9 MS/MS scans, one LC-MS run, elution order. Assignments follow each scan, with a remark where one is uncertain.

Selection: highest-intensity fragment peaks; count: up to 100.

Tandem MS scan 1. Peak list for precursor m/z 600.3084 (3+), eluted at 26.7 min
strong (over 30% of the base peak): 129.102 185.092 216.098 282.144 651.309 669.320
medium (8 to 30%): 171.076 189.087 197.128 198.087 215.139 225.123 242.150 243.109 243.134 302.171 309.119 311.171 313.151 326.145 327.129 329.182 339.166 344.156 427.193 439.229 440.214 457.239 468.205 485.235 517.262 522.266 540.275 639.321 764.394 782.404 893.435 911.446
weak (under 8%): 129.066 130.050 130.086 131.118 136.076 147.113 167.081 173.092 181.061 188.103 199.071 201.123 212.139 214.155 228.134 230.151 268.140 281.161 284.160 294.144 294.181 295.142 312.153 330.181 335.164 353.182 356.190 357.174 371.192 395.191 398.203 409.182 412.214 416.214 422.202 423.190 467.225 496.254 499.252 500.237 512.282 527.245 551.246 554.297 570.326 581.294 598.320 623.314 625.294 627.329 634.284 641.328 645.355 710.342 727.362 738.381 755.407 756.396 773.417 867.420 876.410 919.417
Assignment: QRPAE(cam)IKDYSPYFK
Match confidence: very low
Next best: (cam)-QRPAEIKDYSPYFK (very low); QRPAEIK(cam)DYSPYFK (very low)
Fragment annotation (top candidate):
129.10 y1-H2O
130.09 y1-NH3
136.08 immonium Y
147.11 y1
268.14 b2-NH3
294.18 y2
440.21 y3-NH3
457.24 y3
554.30 y4
623.31 b10 2+
639.32 b5
641.33 y5
919.42 y7

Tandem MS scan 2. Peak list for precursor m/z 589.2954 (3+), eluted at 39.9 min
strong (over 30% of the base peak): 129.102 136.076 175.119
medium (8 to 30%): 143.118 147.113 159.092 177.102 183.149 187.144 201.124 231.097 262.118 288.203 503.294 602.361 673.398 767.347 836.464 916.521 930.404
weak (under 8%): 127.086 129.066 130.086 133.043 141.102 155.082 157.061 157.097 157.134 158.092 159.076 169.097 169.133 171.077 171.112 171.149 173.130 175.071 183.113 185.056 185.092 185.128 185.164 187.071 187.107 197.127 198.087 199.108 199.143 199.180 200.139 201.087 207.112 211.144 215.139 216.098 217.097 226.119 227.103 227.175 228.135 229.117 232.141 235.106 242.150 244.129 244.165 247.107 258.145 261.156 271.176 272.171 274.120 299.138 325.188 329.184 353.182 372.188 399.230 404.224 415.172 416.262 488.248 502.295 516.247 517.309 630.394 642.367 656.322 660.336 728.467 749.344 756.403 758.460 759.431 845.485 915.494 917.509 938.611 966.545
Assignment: (cam)-GYHPPSAYYAVSQLR
Match confidence: low
Next best: GYH(cam)PPSAYYAVSQLR (very low)
Fragment annotation (top candidate):
136.08 immonium Y
158.09 y1-NH3
175.12 y1
258.15 internal AVS
271.18 y2-NH3
288.20 y2
329.18 internal SQL
353.18 internal PPSA
399.23 y3-NH3
415.17 b3
416.26 y3
503.29 y4
516.25 internal PPSAY
602.36 y5
673.40 y6
767.35 b7
836.46 y7
930.40 b8

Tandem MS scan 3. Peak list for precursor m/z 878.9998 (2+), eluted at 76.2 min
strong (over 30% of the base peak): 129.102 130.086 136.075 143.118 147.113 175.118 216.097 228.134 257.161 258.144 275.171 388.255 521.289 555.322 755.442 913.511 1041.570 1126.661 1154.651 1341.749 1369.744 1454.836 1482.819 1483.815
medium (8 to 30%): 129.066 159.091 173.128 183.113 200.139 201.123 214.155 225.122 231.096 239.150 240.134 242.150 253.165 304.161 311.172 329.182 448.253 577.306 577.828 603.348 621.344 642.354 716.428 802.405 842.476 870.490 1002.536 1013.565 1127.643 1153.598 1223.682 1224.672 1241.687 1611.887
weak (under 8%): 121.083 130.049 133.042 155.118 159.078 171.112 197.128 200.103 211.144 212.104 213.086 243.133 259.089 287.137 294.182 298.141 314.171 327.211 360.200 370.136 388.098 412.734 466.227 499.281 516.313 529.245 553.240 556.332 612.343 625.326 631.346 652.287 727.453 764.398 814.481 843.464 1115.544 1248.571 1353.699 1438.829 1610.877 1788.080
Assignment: (cam)-IRIDSLSAQLSQLQK
Match confidence: low
Next best: IRID(cam)SLSAQLSQLQK (very low)
Fragment annotation (top candidate):
129.10 y1-H2O
130.09 y1-NH3
143.12 a1
147.11 y1
159.08 internal SA
171.11 b1
173.13 internal SL-CO
183.11 internal SL-H2O
200.10 internal AQ
201.12 internal SL
214.16 internal QL-CO
216.10 internal SQ
242.15 internal QL
257.16 y2-H2O
258.14 y2-NH3
275.17 y2
287.14 internal SAQ
311.17 internal QLS-H2O
327.21 b2
329.18 internal QLS
388.26 y3
412.73 b7-H2O 2+
448.25 b8-H2O 2+
499.28 y4-NH3
516.31 y4
521.29 b9 2+
555.32 b4
577.83 b10 2+
603.35 y5
612.34 b11-H2O 2+
621.34 b11 2+
625.33 b5-NH3
642.35 b5
716.43 y6
755.44 b6
814.48 a7
842.48 b7
870.49 precursor-NH3 2+
913.51 b8
1041.57 b9
1126.66 a10
1154.65 b10
1223.68 b11-H2O
1224.67 b11-NH3
1241.69 b11
1341.75 a12
1369.74 b12
1454.84 a13
1482.82 b13
1483.82 b13 isotope
1610.88 b14
1611.89 b14 isotope

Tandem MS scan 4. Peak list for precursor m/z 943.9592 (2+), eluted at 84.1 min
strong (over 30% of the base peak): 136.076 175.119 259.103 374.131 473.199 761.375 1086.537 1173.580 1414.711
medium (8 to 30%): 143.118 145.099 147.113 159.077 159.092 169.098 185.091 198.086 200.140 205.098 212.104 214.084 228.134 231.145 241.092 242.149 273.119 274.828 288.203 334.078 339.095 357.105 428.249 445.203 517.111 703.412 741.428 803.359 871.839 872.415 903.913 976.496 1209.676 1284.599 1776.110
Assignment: (cam)-NSDVLQSPLDSAARDEL
Match confidence: very low
Next best: none close
Fragment annotation:
159.08 internal SA
185.09 internal SP
241.09 b2-H2O
242.15 internal LQ
259.10 b2
357.11 b3-NH3
374.13 b3
428.25 internal VLQS
445.20 a4
473.20 b4
761.38 y7
1086.54 y10
1173.58 y11
1284.60 b12
1414.71 y13

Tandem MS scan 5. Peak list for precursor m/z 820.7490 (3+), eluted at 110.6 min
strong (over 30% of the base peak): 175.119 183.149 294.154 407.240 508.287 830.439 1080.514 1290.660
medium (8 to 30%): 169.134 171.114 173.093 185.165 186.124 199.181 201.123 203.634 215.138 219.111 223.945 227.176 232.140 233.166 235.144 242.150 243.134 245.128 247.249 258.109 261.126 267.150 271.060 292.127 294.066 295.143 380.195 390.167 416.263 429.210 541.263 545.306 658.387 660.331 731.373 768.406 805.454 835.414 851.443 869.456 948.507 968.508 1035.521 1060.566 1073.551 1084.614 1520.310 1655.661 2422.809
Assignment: (cam)-VHLTPYTVDSPIC(cam)DFLELQR
Match confidence: moderate
Next best: none close
Fragment annotation:
175.12 y1
201.12 internal TV
215.14 internal LT
242.15 internal LQ
243.13 internal LE
294.15 b2
407.24 b3
416.26 y3
508.29 b4
545.31 y4
658.39 y5
768.41 b6
805.45 y6
851.44 b7-H2O
869.46 b7
968.51 b8
1080.51 y8
1290.66 y10

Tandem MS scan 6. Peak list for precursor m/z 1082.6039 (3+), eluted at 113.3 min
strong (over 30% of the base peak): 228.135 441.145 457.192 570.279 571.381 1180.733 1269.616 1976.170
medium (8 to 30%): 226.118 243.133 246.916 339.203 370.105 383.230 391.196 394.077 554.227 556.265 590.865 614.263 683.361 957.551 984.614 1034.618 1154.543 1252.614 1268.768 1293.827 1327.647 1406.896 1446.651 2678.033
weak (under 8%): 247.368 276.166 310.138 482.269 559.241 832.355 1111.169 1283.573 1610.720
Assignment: INISEDC(cam)PQLVPTEEILIPVGEVKPITLK picked at isotope +1
Match confidence: high
Next best: none close
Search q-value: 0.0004
Source protein: Plexin-A2 (PLXNA2, O75051)
Fragment annotation:
226.12 internal PQ
228.14 b2
243.13 internal EI
339.20 internal PQL
457.19 internal PTEE
570.28 internal PTEEI
571.38 y5
590.87 y11 2+
683.36 internal PTEEIL
832.36 b7
984.61 y9
1180.73 y11
1269.62 b11
1293.83 y12
1406.90 y13
1976.17 y18

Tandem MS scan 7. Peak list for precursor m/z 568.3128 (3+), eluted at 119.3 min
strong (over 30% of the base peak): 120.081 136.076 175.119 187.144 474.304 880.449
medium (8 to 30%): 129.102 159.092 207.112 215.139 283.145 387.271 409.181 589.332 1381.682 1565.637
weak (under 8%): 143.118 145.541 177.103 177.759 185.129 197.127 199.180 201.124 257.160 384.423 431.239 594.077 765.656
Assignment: TIALFYLGSFDSIVR picked at isotope +1
Match confidence: high
Next best: none close
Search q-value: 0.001
Source protein: 3-ketodihydrosphingosine reductase (KDSR, Q06136)
Fragment annotation:
120.08 immonium F
136.08 immonium Y
175.12 y1
185.13 internal IA
187.14 a2
197.13 b2-H2O
201.12 internal SI
215.14 b2
257.16 y2-NH3
387.27 y3
474.30 y4
589.33 y5
880.45 y8

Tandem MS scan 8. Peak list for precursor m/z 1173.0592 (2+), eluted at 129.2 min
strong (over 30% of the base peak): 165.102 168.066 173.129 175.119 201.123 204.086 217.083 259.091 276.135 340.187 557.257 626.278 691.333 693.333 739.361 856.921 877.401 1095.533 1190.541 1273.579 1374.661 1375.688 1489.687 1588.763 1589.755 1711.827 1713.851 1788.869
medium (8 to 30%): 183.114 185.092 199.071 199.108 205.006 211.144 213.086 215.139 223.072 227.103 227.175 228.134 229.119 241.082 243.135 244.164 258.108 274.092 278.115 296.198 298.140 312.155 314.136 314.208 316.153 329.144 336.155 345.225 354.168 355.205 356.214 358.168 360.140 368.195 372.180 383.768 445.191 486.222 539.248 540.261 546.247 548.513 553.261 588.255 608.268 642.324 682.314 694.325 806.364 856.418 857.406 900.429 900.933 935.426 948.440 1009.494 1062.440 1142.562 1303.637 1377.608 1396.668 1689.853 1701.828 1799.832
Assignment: (ac)-ESLNASIVDAINQAADC(cam)WGIR
Match confidence: moderate
Next best: none close
Fragment annotation:
175.12 y1
241.08 b2-H2O
258.11 internal AAD
259.09 b2
345.23 y3
354.17 b3-H2O
372.18 b3
486.22 b4
539.25 b5-H2O
557.26 b5
626.28 b6-H2O
691.33 y5
739.36 b7-H2O
806.36 y6
877.40 y7
948.44 y8
1190.54 y10
1303.64 y11
1374.66 y12
1489.69 y13
1588.76 y14
1589.76 y14 isotope
1701.83 y15
1788.87 y16

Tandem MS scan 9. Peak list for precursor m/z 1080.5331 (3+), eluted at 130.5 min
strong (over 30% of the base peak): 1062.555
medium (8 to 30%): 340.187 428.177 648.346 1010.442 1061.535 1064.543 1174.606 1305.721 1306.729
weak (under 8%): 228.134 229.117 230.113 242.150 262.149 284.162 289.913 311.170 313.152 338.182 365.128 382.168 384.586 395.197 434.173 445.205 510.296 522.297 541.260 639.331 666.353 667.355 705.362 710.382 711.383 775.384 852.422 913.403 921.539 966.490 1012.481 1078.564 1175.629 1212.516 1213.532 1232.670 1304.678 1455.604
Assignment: QTSGATTEADWVPLELC(cam)FGIPLFSSELNR picked at isotope +1
Match confidence: high
Next best: none close
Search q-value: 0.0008
Source protein: Protein FAM91A1 (FAM91A1, Q658Y4)
Fragment annotation:
230.11 b2
340.19 internal PLE
365.13 internal C(cam)FG
428.18 b5-NH3
445.21 b5
705.36 y6
852.42 y7
1062.56 y9
1175.63 y10
1232.67 y11

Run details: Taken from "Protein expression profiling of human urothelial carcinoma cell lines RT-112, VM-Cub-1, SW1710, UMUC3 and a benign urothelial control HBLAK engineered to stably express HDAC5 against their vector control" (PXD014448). The sample material stems from Homo sapiens. The sample: strain: HBLAK; material: cultured cells; genotype: empty vector control; health: benign urothelial; medium: CnT-Prime epithelial culture medium. Digest: trypsin. Tandem mass spectra were obtained on Q Exactive by means of HCD fragmentation.